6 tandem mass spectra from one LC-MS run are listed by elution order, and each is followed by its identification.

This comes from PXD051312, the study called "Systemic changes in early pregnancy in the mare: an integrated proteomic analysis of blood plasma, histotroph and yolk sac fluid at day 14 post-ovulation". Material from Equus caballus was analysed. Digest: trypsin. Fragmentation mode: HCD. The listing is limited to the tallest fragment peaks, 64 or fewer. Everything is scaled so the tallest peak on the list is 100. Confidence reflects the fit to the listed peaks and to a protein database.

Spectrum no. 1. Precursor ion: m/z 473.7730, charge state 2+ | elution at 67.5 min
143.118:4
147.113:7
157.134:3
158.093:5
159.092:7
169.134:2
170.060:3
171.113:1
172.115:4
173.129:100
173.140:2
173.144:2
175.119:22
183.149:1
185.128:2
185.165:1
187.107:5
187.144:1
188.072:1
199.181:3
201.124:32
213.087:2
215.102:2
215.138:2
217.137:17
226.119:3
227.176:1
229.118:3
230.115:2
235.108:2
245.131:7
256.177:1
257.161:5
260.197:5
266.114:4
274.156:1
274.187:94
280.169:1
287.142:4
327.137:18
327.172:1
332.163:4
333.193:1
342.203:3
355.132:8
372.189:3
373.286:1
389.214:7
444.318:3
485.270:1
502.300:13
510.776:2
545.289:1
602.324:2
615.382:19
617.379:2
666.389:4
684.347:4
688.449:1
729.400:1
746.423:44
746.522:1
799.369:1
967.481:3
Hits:
  SIMLIDVR 99%
Elemental formula: C41H75N11O12S
Precursor error: -0.3 ppm
From protein: Sulfurtransferase (TSTD3, F6XRG6)
Location: 97-104
Measured neutral mass: 945.531 Da
Peak annotations:
143.118:4 (unassigned)
147.113:7 (unassigned)
157.134:3 (unassigned)
158.093:5 (y1-NH3)
159.092:7 (unassigned)
169.134:2 (unassigned)
170.060:3 (unassigned)
171.113:1 (unassigned)
172.115:4 (unassigned)
173.129:100 (a2)
173.140:2 (unassigned)
173.144:2 (unassigned)
175.119:22 (y1)
183.149:1 (unassigned)
185.128:2 (unassigned)
185.165:1 (unassigned)
187.107:5 (internal DV-CO)
187.144:1 (unassigned)
188.072:1 (unassigned)
199.181:3 (internal LI-CO)
201.124:32 (b2)
213.087:2 (unassigned)
215.102:2 (internal DV)
215.138:2 (unassigned)
217.137:17 (internal IM-CO)
226.119:3 (unassigned)
227.176:1 (internal LI)
229.118:3 (internal ID)
230.115:2 (unassigned)
235.108:2 (unassigned)
245.131:7 (internal IM)
256.177:1 (y2-H2O)
257.161:5 (y2-NH3)
260.197:5 (unassigned)
266.114:4 (unassigned)
274.156:1 (unassigned)
274.187:94 (y2)
280.169:1 (unassigned)
287.142:4 (unassigned)
327.137:18 (unassigned)
327.172:1 (unassigned)
332.163:4 (b3)
333.193:1 (unassigned)
342.203:3 (internal LID)
355.132:8 (unassigned)
372.189:3 (y3-NH3)
373.286:1 (unassigned)
389.214:7 (y3)
444.318:3 (unassigned)
485.270:1 (y4-NH3)
502.300:13 (y4)
510.776:2 (unassigned)
545.289:1 (unassigned)
602.324:2 (unassigned)
615.382:19 (y5)
617.379:2 (unassigned)
666.389:4 (unassigned)
684.347:4 (unassigned)
688.449:1 (unassigned)
729.400:1 (y6-NH3)
746.423:44 (y6)
746.522:1 (unassigned)
799.369:1 (unassigned)
967.481:3 (unassigned)

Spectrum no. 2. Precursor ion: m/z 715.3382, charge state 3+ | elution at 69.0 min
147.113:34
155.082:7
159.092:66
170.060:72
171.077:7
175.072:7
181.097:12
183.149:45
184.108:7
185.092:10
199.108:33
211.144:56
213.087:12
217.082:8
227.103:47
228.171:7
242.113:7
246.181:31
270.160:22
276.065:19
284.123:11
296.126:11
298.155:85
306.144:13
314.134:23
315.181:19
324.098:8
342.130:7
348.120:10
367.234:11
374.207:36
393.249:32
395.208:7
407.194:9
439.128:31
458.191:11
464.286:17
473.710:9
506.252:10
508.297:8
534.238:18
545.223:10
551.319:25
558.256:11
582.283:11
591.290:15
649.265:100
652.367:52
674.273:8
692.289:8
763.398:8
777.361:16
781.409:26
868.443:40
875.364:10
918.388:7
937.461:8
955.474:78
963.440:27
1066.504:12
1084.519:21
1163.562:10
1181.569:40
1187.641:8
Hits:
  WKPLYC[Carbamidomethyl]DPESSETSAFVK 99%
Elemental formula: C97H142N22O31S
Precursor error: -0.2 ppm
From protein: Carboxypeptidase (SCPEP1, F7ACF3)
Location: 431-448
Measured neutral mass: 2142.993 Da
Peak annotations:
147.113:34 (y1)
155.082:7 (unassigned)
159.092:66 (imm. W)
170.060:72 (unassigned)
171.077:7 (unassigned)
175.072:7 (internal SS)
181.097:12 (unassigned)
183.149:45 (internal PL-CO)
184.108:7 (unassigned)
185.092:10 (internal DP-CO)
199.108:33 (internal PE-CO)
211.144:56 (internal PL)
213.087:12 (internal DP)
217.082:8 (internal ES)
227.103:47 (internal PE)
228.171:7 (y2-H2O)
242.113:7 (unassigned)
246.181:31 (y2)
270.160:22 (unassigned)
276.065:19 (internal C[Carbamidomethyl]D)
284.123:11 (unassigned)
296.126:11 (internal PES-H2O)
298.155:85 (b2-NH3)
306.144:13 (internal SAF)
314.134:23 (internal PES)
315.181:19 (b2)
324.098:8 (unassigned)
342.130:7 (internal DPE)
348.120:10 (unassigned)
367.234:11 (unassigned)
374.207:36 (internal PLY)
393.249:32 (y3)
395.208:7 (b3-NH3)
407.194:9 (internal TSAF)
439.128:31 (internal YC[Carbamidomethyl]D)
458.191:11 (unassigned)
464.286:17 (y4)
473.710:9 (b7-NH3++)
506.252:10 (unassigned)
508.297:8 (b4-NH3)
534.238:18 (internal PLYC[Carbamidomethyl])
545.223:10 (unassigned)
551.319:25 (y5)
558.256:11 (unassigned)
582.283:11 (y11-H2O++)
591.290:15 (y11++)
649.265:100 (internal PLYC[Carbamidomethyl]D)
652.367:52 (y6)
674.273:8 (unassigned)
692.289:8 (unassigned)
763.398:8 (y7-H2O)
777.361:16 (unassigned)
781.409:26 (y7)
868.443:40 (y8)
875.364:10 (unassigned)
918.388:7 (unassigned)
937.461:8 (y9-H2O)
955.474:78 (y9)
963.440:27 (b7)
1066.504:12 (y10-H2O)
1084.519:21 (y10)
1163.562:10 (y11-H2O)
1181.569:40 (y11)
1187.641:8 (unassigned)

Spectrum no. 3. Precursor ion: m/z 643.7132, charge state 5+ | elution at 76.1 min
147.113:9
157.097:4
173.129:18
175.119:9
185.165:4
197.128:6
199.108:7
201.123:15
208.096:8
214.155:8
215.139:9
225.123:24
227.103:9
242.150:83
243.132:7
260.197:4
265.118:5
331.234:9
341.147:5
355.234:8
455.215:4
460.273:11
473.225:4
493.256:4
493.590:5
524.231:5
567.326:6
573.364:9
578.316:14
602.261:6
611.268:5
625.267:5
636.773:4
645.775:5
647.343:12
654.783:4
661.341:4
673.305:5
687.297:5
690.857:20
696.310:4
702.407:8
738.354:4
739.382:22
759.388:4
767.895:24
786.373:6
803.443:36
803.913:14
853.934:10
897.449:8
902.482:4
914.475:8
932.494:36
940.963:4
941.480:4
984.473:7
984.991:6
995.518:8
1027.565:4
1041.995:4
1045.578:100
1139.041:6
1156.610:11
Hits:
  LSPENFHIGHDSSSTAGPSC[Carbamidomethyl]TILQEAFRR 90%
Elemental formula: C137H212N42O46S
Precursor error: +1.1 ppm
From protein: Beta-hexosaminidase (HEXB, F6VE62)
Location: 49-77
Measured neutral mass: 3213.530 Da
Peak annotations:
147.113:9 (unassigned)
157.097:4 (unassigned)
173.129:18 (a2)
175.119:9 (y1)
185.165:4 (unassigned)
197.128:6 (unassigned)
199.108:7 (unassigned)
201.123:15 (b2)
208.096:8 (unassigned)
214.155:8 (unassigned)
215.139:9 (unassigned)
225.123:24 (unassigned)
227.103:9 (unassigned)
242.150:83 (unassigned)
243.132:7 (unassigned)
260.197:4 (unassigned)
265.118:5 (unassigned)
331.234:9 (unassigned)
341.147:5 (internal PEN)
355.234:8 (unassigned)
455.215:4 (unassigned)
460.273:11 (unassigned)
473.225:4 (unassigned)
493.256:4 (y12+++)
493.590:5 (y12+++ isotope)
524.231:5 (b5-NH3)
567.326:6 (y9++)
573.364:9 (unassigned)
578.316:14 (unassigned)
602.261:6 (unassigned)
611.268:5 (unassigned)
625.267:5 (unassigned)
636.773:4 (unassigned)
645.775:5 (unassigned)
647.343:12 (y10++)
654.783:4 (unassigned)
661.341:4 (y5-NH3)
673.305:5 (unassigned)
687.297:5 (unassigned)
690.857:20 (y11++)
696.310:4 (unassigned)
702.407:8 (unassigned)
738.354:4 (internal PENFHI)
739.382:22 (y12++)
759.388:4 (y13-NH3++)
767.895:24 (y13++)
786.373:6 (unassigned)
803.443:36 (unassigned)
803.913:14 (unassigned)
853.934:10 (y15++)
897.449:8 (y16++)
902.482:4 (y7-NH3)
914.475:8 (unassigned)
932.494:36 (unassigned)
940.963:4 (y17++)
941.480:4 (unassigned)
984.473:7 (y18++)
984.991:6 (unassigned)
995.518:8 (unassigned)
1027.565:4 (unassigned)
1041.995:4 (y19++)
1045.578:100 (unassigned)
1139.041:6 (y21++)
1156.610:11 (unassigned)
Probable second peptide in the scan: LQLETEIEALK (2+), giving y1 = 147.11, b2 = 242.15, y2 = 260.20, y3 = 331.23, b3 = 355.23, y4 = 460.27, y5 = 573.36, y6 = 702.41, y8 = 932.49, y9 = 1045.58

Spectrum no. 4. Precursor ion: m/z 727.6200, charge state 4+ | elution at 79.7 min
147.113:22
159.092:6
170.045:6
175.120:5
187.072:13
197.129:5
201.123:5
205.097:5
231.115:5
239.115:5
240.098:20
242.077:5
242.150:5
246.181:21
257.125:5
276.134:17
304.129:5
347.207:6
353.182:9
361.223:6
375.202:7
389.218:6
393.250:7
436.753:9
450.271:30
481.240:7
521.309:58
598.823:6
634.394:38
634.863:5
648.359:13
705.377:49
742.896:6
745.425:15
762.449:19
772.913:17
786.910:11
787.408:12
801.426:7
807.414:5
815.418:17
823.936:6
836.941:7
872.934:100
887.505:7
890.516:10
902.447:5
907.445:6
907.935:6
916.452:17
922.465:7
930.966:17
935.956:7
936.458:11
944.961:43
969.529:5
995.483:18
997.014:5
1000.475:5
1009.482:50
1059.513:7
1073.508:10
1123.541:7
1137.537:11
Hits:
  MEVQRRPWLVNYGDSGEQQIAGFVK 99%
Elemental formula: C129H199N37O38S
Precursor error: +0.4 ppm
Measured neutral mass: 2906.451 Da
Peak annotations:
147.113:22 (y1)
159.092:6 (imm. W)
170.045:6 (unassigned)
175.120:5 (unassigned)
187.072:13 (internal GE)
197.129:5 (y3++)
201.123:5 (unassigned)
205.097:5 (internal GF)
231.115:5 (unassigned)
239.115:5 (unassigned)
240.098:20 (unassigned)
242.077:5 (unassigned)
242.150:5 (internal QI)
246.181:21 (y2)
257.125:5 (internal QQ)
276.134:17 (internal AGF)
304.129:5 (unassigned)
347.207:6 (unassigned)
353.182:9 (unassigned)
361.223:6 (unassigned)
375.202:7 (internal AGFV)
389.218:6 (internal IAGF)
393.250:7 (y3)
436.753:9 (unassigned)
450.271:30 (y4)
481.240:7 (unassigned)
521.309:58 (y5)
598.823:6 (b9++)
634.394:38 (y6)
634.863:5 (unassigned)
648.359:13 (b10++)
705.377:49 (b11++)
742.896:6 (unassigned)
745.425:15 (y7-NH3)
762.449:19 (y7)
772.913:17 (unassigned)
786.910:11 (b12++)
787.408:12 (b12++ isotope)
801.426:7 (unassigned)
807.414:5 (y21+++)
815.418:17 (b13++)
823.936:6 (unassigned)
836.941:7 (unassigned)
872.934:100 (b14++)
887.505:7 (unassigned)
890.516:10 (y8)
902.447:5 (unassigned)
907.445:6 (b15-H2O++)
907.935:6 (b15-NH3++)
916.452:17 (b15++)
922.465:7 (unassigned)
930.966:17 (unassigned)
935.956:7 (b16-H2O++)
936.458:11 (b16-H2O++ isotope)
944.961:43 (b16++)
969.529:5 (unassigned)
995.483:18 (unassigned)
997.014:5 (unassigned)
1000.475:5 (b17-H2O++)
1009.482:50 (b17++)
1059.513:7 (unassigned)
1073.508:10 (b18++)
1123.541:7 (unassigned)
1137.537:11 (b19++)

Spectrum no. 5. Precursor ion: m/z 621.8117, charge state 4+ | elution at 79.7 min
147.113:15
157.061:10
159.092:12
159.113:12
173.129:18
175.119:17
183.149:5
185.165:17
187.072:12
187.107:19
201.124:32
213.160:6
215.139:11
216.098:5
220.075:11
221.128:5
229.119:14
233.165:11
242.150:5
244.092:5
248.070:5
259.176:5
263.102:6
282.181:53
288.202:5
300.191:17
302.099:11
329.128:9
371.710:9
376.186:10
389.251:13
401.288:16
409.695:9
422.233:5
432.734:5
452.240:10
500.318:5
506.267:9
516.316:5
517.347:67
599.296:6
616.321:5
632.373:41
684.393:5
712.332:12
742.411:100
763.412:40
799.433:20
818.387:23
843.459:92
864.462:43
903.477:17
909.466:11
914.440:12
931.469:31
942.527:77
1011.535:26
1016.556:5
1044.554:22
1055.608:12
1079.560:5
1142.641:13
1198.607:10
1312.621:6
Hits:
  C[Carbamidomethyl]SVIRDSLLQDGEFTMDLRTK 99%
Elemental formula: C104H174N30O36S2
Precursor error: +1.1 ppm
From protein: Profilin (PFN1, F6UJ33)
Location: 151-171
Measured neutral mass: 2483.218 Da
Peak annotations:
147.113:15 (y1)
157.061:10 (unassigned)
159.092:12 (unassigned)
159.113:12 (unassigned)
173.129:18 (unassigned)
175.119:17 (unassigned)
183.149:5 (unassigned)
185.165:17 (unassigned)
187.072:12 (unassigned)
187.107:19 (unassigned)
201.124:32 (unassigned)
213.160:6 (unassigned)
215.139:11 (unassigned)
216.098:5 (unassigned)
220.075:11 (a2)
221.128:5 (unassigned)
229.119:14 (unassigned)
233.165:11 (unassigned)
242.150:5 (unassigned)
244.092:5 (unassigned)
248.070:5 (b2)
259.176:5 (y4++)
263.102:6 (unassigned)
282.181:53 (internal SVI-H2O)
288.202:5 (unassigned)
300.191:17 (internal SVI)
302.099:11 (internal DGE)
329.128:9 (b3-H2O)
371.710:9 (unassigned)
376.186:10 (unassigned)
389.251:13 (unassigned)
401.288:16 (unassigned)
409.695:9 (b7++)
422.233:5 (unassigned)
432.734:5 (y7++)
452.240:10 (unassigned)
500.318:5 (y4-NH3)
506.267:9 (y8++)
516.316:5 (unassigned)
517.347:67 (y4)
599.296:6 (y10++)
616.321:5 (b5)
632.373:41 (y5)
684.393:5 (unassigned)
712.332:12 (y12-NH3++)
742.411:100 (unassigned)
763.412:40 (y6)
799.433:20 (unassigned)
818.387:23 (b7)
843.459:92 (unassigned)
864.462:43 (y7)
903.477:17 (a8)
909.466:11 (unassigned)
914.440:12 (b8-NH3)
931.469:31 (b8)
942.527:77 (unassigned)
1011.535:26 (y8)
1016.556:5 (a9)
1044.554:22 (b9)
1055.608:12 (unassigned)
1079.560:5 (unassigned)
1142.641:13 (unassigned)
1198.607:10 (unassigned)
1312.621:6 (y11)

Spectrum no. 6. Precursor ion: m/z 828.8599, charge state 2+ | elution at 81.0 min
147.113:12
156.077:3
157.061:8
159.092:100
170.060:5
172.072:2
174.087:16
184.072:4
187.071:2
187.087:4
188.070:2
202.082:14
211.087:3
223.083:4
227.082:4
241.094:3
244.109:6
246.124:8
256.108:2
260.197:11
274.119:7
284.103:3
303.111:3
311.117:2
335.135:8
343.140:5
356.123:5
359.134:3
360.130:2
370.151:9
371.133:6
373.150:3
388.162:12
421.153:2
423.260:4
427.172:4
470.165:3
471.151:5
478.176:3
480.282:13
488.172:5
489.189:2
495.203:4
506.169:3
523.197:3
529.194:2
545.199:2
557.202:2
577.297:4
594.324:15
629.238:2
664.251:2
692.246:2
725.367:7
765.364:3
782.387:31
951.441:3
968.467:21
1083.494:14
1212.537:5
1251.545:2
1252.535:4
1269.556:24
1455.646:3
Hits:
  NSWGEDWGMNGYIK 99%
Elemental formula: C74H101N19O23S
Precursor error: +0.8 ppm
From protein: Cathepsin L (CTSL, F7BZ41)
Location: 299-312
Measured neutral mass: 1655.705 Da
Peak annotations:
147.113:12 (y1)
156.077:3 (unassigned)
157.061:8 (unassigned)
159.092:100 (imm. W)
170.060:5 (unassigned)
172.072:2 (internal NG)
174.087:16 (a2)
184.072:4 (b2-H2O)
187.071:2 (internal GE)
187.087:4 (unassigned)
188.070:2 (unassigned)
202.082:14 (b2)
211.087:3 (unassigned)
223.083:4 (unassigned)
227.082:4 (unassigned)
241.094:3 (unassigned)
244.109:6 (internal WG)
246.124:8 (internal SW-CO)
256.108:2 (internal SW-H2O)
260.197:11 (y2)
274.119:7 (internal SW)
284.103:3 (unassigned)
303.111:3 (internal GMN)
311.117:2 (unassigned)
335.135:8 (internal NGY)
343.140:5 (unassigned)
356.123:5 (unassigned)
359.134:3 (internal DWG)
360.130:2 (unassigned)
370.151:9 (b3-H2O)
371.133:6 (b3-NH3)
373.150:3 (internal WGE)
388.162:12 (b3)
421.153:2 (unassigned)
423.260:4 (y3)
427.172:4 (b4-H2O)
470.165:3 (unassigned)
471.151:5 (unassigned)
478.176:3 (unassigned)
480.282:13 (y4)
488.172:5 (unassigned)
489.189:2 (internal WGMN)
495.203:4 (unassigned)
506.169:3 (unassigned)
523.197:3 (unassigned)
529.194:2 (unassigned)
545.199:2 (unassigned)
557.202:2 (b5-NH3)
577.297:4 (y5-NH3)
594.324:15 (y5)
629.238:2 (unassigned)
664.251:2 (unassigned)
692.246:2 (unassigned)
725.367:7 (y6)
765.364:3 (y7-NH3)
782.387:31 (y7)
951.441:3 (y8-NH3)
968.467:21 (y8)
1083.494:14 (y9)
1212.537:5 (y10)
1251.545:2 (y11-H2O)
1252.535:4 (y11-NH3)
1269.556:24 (y11)
1455.646:3 (y12)